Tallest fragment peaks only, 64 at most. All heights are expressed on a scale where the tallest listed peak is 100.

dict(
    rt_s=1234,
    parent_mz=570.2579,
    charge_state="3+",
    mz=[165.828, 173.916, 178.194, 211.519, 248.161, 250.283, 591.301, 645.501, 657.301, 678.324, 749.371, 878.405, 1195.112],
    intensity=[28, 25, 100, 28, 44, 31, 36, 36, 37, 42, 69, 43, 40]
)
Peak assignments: y2 at 248.161 | y5 at 591.301 | y6 at 678.324 | y7 at 749.371 | y8 at 878.405 | b5 at 657.301
Suggested sequence: QREENSSEASDVETK
Certainty: 90%
Mods: none; Molecular formula: C66H109N21O32; Share of listed intensity explained: 49%; Bonds covered: 6 of 14; Source protein: Nesprin-2 (SYNE2, Q8WXH0); Location: 3215-3229; Organism: Homo sapiens; Observed mass: 1707.752 Da; Order not shown by the fragments: Q1-N5, D11-E13, T14-K15

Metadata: Species: Homo sapiens. Recorded for this sample: material: retinal pigment epithelium, organelle-enriched fraction; clinical group: early AMD (Minnesota Grading System stage 2). enzyme=trypsin. MS instrument: Orbitrap Fusion Lumos.